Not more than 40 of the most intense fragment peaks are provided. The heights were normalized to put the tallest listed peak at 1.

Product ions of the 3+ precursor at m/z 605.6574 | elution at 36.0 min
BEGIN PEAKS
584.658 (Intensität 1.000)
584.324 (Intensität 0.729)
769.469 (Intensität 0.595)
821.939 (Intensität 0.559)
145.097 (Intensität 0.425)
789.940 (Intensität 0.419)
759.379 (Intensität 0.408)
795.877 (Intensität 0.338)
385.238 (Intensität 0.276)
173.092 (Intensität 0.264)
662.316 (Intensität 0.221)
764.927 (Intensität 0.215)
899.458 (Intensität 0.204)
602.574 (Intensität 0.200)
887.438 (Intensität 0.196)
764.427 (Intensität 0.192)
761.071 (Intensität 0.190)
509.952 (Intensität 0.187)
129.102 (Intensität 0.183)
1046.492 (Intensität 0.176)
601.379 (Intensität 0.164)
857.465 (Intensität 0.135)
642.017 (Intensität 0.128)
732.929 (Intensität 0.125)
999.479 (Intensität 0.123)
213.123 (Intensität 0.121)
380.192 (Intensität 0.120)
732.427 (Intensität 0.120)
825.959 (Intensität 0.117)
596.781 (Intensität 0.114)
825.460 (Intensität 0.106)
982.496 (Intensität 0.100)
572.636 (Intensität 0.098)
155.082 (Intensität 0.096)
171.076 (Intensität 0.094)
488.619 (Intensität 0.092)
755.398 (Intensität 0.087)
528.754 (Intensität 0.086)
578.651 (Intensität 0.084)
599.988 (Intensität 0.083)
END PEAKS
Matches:
1. TADGERLVGM[+15.9949]PAKRQAV [good, 90%]
Theoretical neutral mass: 1813.9469 Da
Intensity explained: 68%
Taxon: Homo sapiens
Measured neutral mass: 1813.950 Da
Stretches of unproven order: G4-G9, P11-A12, K13-V17
Peak labels: 145.10 a2; 155.08 b2-H2O; 173.09 b2; 385.24 y7(2+); 509.95 y14(3+); 584.32 prec-CH4SO(3+); 584.66 prec-CH4SO(3+) iso1; 601.38 y5; 732.43 y14-CH4SO(2+); 732.93 y14-CH4SO(2+) iso1; 764.43 y14(2+); 764.93 y14(2+) iso1; 769.47 y7; 789.94 y15-CH4SO(2+); 821.94 y15(2+); 825.46 y16-CH4SO(2+); 825.96 y16-CH4SO(2+) iso1; 857.47 y16(2+); 899.46 b9; 982.50 b10-CH4SO; 1046.49 b10

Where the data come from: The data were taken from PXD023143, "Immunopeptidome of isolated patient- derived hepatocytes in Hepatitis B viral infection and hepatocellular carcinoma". The analysed material came from Homo sapiens. A protease was not used on the sample before the peptides were measured. Spectra were acquired by HCD fragmentation; the instrument was Orbitrap Fusion Lumos.